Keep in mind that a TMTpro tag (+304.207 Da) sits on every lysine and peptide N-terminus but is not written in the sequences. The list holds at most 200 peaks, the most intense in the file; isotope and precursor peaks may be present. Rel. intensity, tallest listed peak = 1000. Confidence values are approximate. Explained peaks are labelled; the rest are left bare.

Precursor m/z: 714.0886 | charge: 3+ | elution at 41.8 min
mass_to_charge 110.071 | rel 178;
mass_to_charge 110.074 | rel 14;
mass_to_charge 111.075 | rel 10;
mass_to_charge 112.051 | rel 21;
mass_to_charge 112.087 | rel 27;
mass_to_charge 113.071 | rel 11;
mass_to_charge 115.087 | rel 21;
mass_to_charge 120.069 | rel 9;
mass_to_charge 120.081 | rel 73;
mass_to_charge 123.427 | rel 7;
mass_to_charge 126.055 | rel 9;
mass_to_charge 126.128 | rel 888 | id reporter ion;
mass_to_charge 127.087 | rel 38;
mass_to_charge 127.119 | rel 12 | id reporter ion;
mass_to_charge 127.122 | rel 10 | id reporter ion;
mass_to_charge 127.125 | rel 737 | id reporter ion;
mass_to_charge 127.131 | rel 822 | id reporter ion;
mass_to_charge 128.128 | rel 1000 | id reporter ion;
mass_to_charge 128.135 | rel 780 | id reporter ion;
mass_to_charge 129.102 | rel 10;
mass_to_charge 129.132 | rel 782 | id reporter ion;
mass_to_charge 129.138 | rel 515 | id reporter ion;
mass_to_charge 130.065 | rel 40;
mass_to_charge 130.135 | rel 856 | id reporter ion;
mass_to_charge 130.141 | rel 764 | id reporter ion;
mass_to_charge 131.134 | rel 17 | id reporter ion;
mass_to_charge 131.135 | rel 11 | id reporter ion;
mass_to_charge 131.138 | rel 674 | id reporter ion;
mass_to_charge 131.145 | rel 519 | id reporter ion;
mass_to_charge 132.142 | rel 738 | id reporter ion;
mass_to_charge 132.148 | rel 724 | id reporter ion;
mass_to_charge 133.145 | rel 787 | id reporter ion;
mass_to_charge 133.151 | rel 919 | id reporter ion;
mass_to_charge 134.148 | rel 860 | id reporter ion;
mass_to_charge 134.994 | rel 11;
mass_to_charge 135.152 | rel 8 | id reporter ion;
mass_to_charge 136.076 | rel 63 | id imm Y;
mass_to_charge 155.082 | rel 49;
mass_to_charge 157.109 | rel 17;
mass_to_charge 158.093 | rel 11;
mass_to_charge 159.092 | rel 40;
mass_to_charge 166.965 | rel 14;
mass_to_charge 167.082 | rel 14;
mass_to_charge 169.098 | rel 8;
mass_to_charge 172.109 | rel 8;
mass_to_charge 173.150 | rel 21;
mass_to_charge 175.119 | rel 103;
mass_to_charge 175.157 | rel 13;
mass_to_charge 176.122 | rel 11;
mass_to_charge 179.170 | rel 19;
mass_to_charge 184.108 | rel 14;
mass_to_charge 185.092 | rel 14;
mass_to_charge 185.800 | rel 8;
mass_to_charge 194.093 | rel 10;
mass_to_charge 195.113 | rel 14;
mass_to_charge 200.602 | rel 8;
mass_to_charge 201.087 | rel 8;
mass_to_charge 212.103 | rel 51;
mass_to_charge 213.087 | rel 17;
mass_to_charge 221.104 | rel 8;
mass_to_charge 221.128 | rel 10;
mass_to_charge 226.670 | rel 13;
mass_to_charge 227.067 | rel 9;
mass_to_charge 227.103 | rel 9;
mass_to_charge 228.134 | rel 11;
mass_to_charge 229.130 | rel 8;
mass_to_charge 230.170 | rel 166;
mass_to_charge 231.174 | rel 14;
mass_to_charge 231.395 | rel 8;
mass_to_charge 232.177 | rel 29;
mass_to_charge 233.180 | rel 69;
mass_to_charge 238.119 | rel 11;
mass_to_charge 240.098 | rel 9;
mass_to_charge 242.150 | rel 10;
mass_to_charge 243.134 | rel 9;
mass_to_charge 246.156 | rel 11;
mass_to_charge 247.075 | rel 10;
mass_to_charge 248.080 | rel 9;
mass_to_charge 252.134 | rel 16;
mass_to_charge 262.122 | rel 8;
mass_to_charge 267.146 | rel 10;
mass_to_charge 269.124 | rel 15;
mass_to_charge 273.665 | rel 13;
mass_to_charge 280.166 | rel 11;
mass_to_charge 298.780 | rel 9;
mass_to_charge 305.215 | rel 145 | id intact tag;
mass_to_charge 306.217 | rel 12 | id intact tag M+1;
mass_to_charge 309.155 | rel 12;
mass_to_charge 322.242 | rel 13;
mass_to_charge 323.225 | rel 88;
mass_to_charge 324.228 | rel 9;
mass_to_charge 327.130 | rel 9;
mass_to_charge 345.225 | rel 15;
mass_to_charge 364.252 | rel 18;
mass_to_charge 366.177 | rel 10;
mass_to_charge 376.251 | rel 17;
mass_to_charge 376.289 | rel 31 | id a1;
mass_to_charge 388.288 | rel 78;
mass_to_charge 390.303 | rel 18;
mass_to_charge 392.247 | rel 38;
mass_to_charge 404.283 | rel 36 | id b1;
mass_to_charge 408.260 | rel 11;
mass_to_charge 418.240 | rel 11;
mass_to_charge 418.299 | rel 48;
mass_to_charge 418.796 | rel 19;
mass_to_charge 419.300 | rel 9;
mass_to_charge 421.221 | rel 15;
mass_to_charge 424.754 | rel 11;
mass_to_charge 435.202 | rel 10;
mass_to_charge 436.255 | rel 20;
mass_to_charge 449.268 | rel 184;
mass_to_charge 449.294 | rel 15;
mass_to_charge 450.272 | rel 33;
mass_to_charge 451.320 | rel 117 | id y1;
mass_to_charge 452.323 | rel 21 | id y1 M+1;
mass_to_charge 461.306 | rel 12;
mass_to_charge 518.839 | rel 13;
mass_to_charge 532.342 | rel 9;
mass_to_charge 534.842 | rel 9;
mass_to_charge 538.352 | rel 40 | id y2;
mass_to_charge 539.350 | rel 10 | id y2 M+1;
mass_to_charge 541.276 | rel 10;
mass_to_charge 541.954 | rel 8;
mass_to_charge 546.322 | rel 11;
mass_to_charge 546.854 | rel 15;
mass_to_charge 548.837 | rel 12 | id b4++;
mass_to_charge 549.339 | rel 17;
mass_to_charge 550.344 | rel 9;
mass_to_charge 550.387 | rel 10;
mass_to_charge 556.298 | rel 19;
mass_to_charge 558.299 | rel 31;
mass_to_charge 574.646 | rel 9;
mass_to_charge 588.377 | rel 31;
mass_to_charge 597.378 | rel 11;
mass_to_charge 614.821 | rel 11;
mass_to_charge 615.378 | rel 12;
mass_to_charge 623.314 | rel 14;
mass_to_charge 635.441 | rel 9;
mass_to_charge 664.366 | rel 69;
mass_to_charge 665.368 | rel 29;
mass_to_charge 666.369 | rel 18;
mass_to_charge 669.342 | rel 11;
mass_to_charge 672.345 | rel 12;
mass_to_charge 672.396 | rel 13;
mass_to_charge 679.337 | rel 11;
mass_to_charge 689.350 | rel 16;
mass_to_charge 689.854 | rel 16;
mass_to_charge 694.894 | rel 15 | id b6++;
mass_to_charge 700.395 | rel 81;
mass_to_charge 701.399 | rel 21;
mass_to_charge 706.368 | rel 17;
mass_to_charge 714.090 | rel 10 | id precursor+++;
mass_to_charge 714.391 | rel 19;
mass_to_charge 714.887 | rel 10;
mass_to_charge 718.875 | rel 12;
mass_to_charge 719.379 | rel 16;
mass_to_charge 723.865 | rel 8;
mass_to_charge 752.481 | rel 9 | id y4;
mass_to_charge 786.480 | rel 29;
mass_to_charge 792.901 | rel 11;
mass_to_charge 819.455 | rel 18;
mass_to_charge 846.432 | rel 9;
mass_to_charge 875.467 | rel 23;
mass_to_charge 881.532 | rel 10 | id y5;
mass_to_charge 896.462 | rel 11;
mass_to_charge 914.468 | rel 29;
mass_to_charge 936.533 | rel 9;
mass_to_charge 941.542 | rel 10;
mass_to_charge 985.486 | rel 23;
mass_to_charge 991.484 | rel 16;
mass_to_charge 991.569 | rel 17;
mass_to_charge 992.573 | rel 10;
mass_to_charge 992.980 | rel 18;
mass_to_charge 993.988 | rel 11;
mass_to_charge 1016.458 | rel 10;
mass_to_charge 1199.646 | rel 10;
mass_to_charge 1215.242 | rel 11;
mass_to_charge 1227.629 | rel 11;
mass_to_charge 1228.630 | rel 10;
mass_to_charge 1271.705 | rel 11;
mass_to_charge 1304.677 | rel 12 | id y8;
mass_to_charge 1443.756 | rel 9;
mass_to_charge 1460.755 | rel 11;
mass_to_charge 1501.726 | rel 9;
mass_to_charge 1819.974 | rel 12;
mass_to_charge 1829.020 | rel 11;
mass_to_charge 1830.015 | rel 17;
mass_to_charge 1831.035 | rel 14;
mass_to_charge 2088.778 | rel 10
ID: VKMEYETLSK
Posterior probability: 90%
PTMs: only the fixed ones
Molecular formula: C78[13C]21H165N15[15N]6O27S
Error: +0.4 ppm
Explained intensity: 80%
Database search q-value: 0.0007
Observed mass: 2139.244 Da

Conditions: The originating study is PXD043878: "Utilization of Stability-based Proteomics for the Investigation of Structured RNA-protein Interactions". Source species: Homo sapiens. The sample: strain: LNCaP; material: nuclear lysate. The proteins were cleaved with trypsin. The fragmentation method was HCD, and the measurements were made on Orbitrap Exploris 480.